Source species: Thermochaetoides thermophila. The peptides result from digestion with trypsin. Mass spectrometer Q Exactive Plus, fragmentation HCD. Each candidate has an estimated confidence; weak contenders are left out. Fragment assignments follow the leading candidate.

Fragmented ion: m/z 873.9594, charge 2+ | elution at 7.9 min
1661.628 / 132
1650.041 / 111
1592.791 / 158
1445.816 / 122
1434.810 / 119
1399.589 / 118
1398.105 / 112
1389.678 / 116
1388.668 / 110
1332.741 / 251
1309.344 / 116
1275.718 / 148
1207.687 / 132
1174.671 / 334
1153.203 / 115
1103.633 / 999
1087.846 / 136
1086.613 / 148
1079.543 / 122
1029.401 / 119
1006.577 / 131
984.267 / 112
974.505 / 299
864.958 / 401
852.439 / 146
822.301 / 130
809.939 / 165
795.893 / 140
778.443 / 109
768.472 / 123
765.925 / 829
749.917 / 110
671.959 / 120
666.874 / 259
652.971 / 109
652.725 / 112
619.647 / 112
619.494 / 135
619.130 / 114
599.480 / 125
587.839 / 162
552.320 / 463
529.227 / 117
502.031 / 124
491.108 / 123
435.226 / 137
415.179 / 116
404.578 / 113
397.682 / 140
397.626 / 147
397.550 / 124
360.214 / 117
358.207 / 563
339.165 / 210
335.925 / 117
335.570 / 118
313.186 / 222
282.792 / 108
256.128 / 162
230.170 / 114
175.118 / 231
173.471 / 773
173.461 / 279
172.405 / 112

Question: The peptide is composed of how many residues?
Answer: Residues: 15.

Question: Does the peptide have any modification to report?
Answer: Yes, the peptide is modified: acetylation on the N-terminus and a TMT 6/10/11-plex tag on K14.

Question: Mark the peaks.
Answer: y8 at 1103.633, y13²⁺ at 765.925, y8²⁺ at 552.320, p-H2O²⁺ at 864.958, y9 at 1174.671, y11²⁺ at 666.874, y11 at 1332.741, y1 at 175.118, int PTG at 256.128, y9²⁺ at 587.839, y8-NH3 at 1086.613, y10 at 1275.718, y7 at 1006.577, b4 at 415.179, whole tag at 230.170

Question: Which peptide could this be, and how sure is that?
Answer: (ac)-SSPTGTAPSQSATK(tmt)R
Probability: 0.99

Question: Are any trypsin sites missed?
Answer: Missed cleavages: 1; C-terminal to K14.

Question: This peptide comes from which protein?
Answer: choline-phosphate cytidylyltransferase (CTHT_0045960, G0S9I0, Chaetomium thermophilum), residues 2 to 16.

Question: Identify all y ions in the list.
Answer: y1, y7, y8, y9, y10, y11 and y13.

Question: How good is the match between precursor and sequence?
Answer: That is an error of -3.9 ppm, since the calculated m/z is 873.9628.